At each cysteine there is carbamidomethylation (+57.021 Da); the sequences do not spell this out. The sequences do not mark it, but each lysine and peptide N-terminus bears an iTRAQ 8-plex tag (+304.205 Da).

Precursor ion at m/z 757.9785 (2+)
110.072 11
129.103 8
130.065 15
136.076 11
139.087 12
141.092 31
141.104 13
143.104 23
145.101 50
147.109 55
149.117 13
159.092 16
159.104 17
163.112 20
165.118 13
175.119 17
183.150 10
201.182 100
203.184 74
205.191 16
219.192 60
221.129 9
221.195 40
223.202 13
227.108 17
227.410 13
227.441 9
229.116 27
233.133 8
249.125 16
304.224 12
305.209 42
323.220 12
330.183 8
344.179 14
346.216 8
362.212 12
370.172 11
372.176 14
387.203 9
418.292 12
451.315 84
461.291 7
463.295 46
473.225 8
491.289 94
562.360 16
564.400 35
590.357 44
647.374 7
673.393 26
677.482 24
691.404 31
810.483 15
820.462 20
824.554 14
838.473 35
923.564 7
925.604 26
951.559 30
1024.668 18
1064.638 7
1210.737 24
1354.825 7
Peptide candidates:
1. WVTFLLK, probability 0.99
Mods: only the fixed ones | Precursor mass error: -3.8 ppm | Explained intensity: 41% | Backbone bonds with an ion: 6 of 6 | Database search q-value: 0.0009 | Precursor neutral mass: 1513.942 Da
Annotation: 491.289 (b1), 451.315 (y1), 463.295 (a1), 590.357 (b2), 305.209 (intact tag), 564.400 (y2), 838.473 (b4), 691.404 (b3), 951.559 (b5), 673.393 (b3-H2O), 925.604 (y5), 677.482 (y3), 820.462 (b4-H2O), 1024.668 (y6), 562.360 (a2), 159.092 (W immonium), 810.483 (a4), 824.554 (y4), 1064.638 (b6), 923.564 (a5)

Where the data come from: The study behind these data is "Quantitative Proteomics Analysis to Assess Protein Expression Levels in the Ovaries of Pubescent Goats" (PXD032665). The sample analysed here came from Capra hircus. The protease used was trypsin. Acquired on Q Exactive HF.